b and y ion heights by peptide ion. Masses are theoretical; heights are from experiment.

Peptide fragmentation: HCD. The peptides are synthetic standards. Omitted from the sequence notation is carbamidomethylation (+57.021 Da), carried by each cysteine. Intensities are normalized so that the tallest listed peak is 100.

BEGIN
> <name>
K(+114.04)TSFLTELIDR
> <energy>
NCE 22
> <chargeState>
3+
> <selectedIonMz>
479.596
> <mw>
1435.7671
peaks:
mass = 175.119 | rel = 8 | label = y(1)
mass = 202.119 | rel = 3 | label = y(3)²⁺
mass = 258.661 | rel = 13 | label = y(4)²⁺
mass = 290.146 | rel = 25 | label = y(2)
mass = 323.182 | rel = 5 | label = y(5)²⁺
mass = 344.193 | rel = 3 | label = b(2)
mass = 346.192 | rel = 6 | label = b(5)²⁺
mass = 373.706 | rel = 36 | label = y(6)²⁺
mass = 396.716 | rel = 17 | label = b(6)²⁺
mass = 403.230 | rel = 100 | label = y(3)
mass = 430.248 | rel = 2 | label = y(7)²⁺
mass = 431.225 | rel = 3 | label = b(3)
mass = 461.237 | rel = 11 | label = b(7)²⁺
mass = 503.782 | rel = 3 | label = y(8)²⁺
mass = 516.314 | rel = 94 | label = y(4)
mass = 517.779 | rel = 7 | label = b(8)²⁺
mass = 578.293 | rel = 53 | label = b(4)
mass = 645.357 | rel = 70 | label = y(5)
mass = 691.377 | rel = 71 | label = b(5)
mass = 746.404 | rel = 47 | label = y(6)
mass = 792.425 | rel = 24 | label = b(6)
mass = 859.488 | rel = 2 | label = y(7)
mass = 921.468 | rel = 47 | label = b(7)
mass = 1034.552 | rel = 5 | label = b(8)
END

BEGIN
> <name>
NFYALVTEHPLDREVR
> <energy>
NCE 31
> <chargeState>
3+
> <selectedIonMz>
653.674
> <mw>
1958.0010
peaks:
mass = 175.119 | rel = 23 | label = y(1)
mass = 262.119 | rel = 27 | label = b(2)
mass = 274.187 | rel = 23 | label = y(2)
mass = 280.169 | rel = 2 | label = y(4)²⁺
mass = 403.230 | rel = 2 | label = y(3)
mass = 425.182 | rel = 27 | label = b(3)
mass = 442.751 | rel = 4 | label = y(7)²⁺
mass = 496.219 | rel = 5 | label = b(4)
mass = 511.281 | rel = 31 | label = y(8)²⁺
mass = 559.331 | rel = 14 | label = y(4)
mass = 575.802 | rel = 4 | label = y(9)²⁺
mass = 626.326 | rel = 36 | label = y(10)²⁺
mass = 674.358 | rel = 2 | label = y(5)
mass = 675.860 | rel = 45 | label = y(11)²⁺
mass = 732.402 | rel = 51 | label = y(12)²⁺
mass = 767.920 | rel = 92 | label = y(13)²⁺
mass = 787.442 | rel = 2 | label = y(6)
mass = 849.452 | rel = 100 | label = y(14)²⁺
mass = 884.495 | rel = 4 | label = y(7)
mass = 922.986 | rel = 4 | label = y(15)²⁺
END

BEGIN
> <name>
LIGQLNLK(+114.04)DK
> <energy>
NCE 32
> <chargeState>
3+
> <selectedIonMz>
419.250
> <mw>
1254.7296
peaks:
mass = 147.113 | rel = 17 | label = y(1)
mass = 227.175 | rel = 41 | label = b(2)
mass = 262.140 | rel = 48 | label = y(2)
mass = 284.197 | rel = 7 | label = b(3)
mass = 412.255 | rel = 26 | label = b(4)
mass = 486.777 | rel = 2 | label = y(7)²⁺
mass = 504.278 | rel = 100 | label = y(3)
mass = 515.288 | rel = 4 | label = y(8)²⁺
mass = 525.340 | rel = 6 | label = b(5)
mass = 617.362 | rel = 61 | label = y(4)
mass = 731.405 | rel = 63 | label = y(5)
mass = 844.489 | rel = 52 | label = y(6)
mass = 972.547 | rel = 5 | label = y(7)
mass = 1029.569 | rel = 13 | label = y(8)
END

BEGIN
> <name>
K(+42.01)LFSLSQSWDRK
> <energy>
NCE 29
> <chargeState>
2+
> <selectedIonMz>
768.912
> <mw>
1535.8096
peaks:
mass = 147.113 | rel = 2 | label = y(1)
mass = 284.197 | rel = 62 | label = b(2)
mass = 303.214 | rel = 26 | label = y(2)
mass = 418.241 | rel = 8 | label = y(3)
mass = 431.265 | rel = 34 | label = b(3)
mass = 453.725 | rel = 2 | label = y(7)²⁺
mass = 510.267 | rel = 3 | label = y(8)²⁺
mass = 518.297 | rel = 11 | label = b(4)
mass = 553.783 | rel = 6 | label = y(9)²⁺
mass = 604.320 | rel = 9 | label = y(4)
mass = 627.317 | rel = 46 | label = y(10)²⁺
mass = 631.381 | rel = 4 | label = b(5)
mass = 683.859 | rel = 15 | label = y(11)²⁺
mass = 691.352 | rel = 22 | label = y(5)
mass = 695.859 | rel = 2 | label = b(11)²⁺
mass = 718.413 | rel = 2 | label = b(6)
mass = 819.411 | rel = 16 | label = y(6)
mass = 846.472 | rel = 2 | label = b(7)
mass = 906.443 | rel = 67 | label = y(7)
mass = 933.504 | rel = 3 | label = b(8)
mass = 1019.527 | rel = 28 | label = y(8)
mass = 1106.559 | rel = 60 | label = y(9)
mass = 1234.610 | rel = 5 | label = b(10)
mass = 1253.627 | rel = 100 | label = y(10)
mass = 1366.711 | rel = 12 | label = y(11)
mass = 1390.711 | rel = 2 | label = b(11)
END